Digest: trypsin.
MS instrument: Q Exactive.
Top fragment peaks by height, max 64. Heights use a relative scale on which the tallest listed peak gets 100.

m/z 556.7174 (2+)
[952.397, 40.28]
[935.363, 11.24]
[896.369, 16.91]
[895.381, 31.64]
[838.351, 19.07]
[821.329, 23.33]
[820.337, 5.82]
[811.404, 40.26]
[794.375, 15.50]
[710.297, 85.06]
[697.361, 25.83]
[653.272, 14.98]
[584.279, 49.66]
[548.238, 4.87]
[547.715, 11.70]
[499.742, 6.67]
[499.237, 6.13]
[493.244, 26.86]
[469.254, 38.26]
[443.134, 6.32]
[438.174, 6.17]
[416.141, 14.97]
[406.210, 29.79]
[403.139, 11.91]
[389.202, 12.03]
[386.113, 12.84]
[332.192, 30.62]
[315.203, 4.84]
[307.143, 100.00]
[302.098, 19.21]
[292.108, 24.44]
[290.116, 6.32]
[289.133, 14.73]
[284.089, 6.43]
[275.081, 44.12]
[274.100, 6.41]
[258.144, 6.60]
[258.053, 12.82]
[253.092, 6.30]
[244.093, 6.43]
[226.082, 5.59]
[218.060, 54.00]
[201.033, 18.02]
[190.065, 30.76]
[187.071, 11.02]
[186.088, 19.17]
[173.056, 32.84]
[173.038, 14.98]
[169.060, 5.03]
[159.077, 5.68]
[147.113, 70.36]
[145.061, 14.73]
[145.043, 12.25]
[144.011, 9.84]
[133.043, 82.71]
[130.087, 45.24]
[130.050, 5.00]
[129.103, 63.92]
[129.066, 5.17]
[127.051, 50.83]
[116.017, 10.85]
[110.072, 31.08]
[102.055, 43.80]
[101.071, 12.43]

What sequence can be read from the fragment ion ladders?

The neutral mass calculated from the precursor m/z 556.7174 and charge 2+ is 1111.420 Da.

Series: y; read from: C-terminus; start: water plus a proton (19.018):
y1 147.113: +128.095 = K
y2 307.143: +160.030 = C(+57.02)
y3 406.210: +99.067 = V
y4 493.244: +87.034 = S
y5 653.272: +160.028 = C(+57.02)
y6 710.297: +57.025 = G
y7 838.351: +128.054 = Q
y8 895.381: +57.030 = G
y9 952.397: +57.016 = G
Last y ion to whole peptide (MH+): 160.03 = C(+57.02)

b ladder, read from the N-terminal end, beginning with a proton (1.007):
b2 218.060: +217.053 = maybe C(+57.02) + G; order not shown
b3 275.081: +57.021 = G
b4 403.139: +128.058 = Q

C(cam)GGQGC(cam)SVC(cam)K is the matched peptide, and its calculated mass is 1111.421 Da.

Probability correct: 0.99
Identified fragments: 101.071 [imm(Q)] | 129.103 [y1-18] | 130.087 [y1-17] | 133.043 [a1] | 147.113 [y1] | 186.088 [internal GQ] | 190.065 [a2] | 218.060 [b2] | 275.081 [b3] | 289.133 [y2-18] | 290.116 [y2-17] | 307.143 [y2] | 386.113 [b4-17] | 403.139 [b4] | 406.210 [y3] | 443.134 [b5-17] | 493.244 [y4] | 547.715 [prec-18^2] | 653.272 [y5] | 710.297 [y6] | 820.337 [y7-18] | 821.329 [y7-17] | 838.351 [y7] | 895.381 [y8] | 935.363 [y9-17] | 952.397 [y9]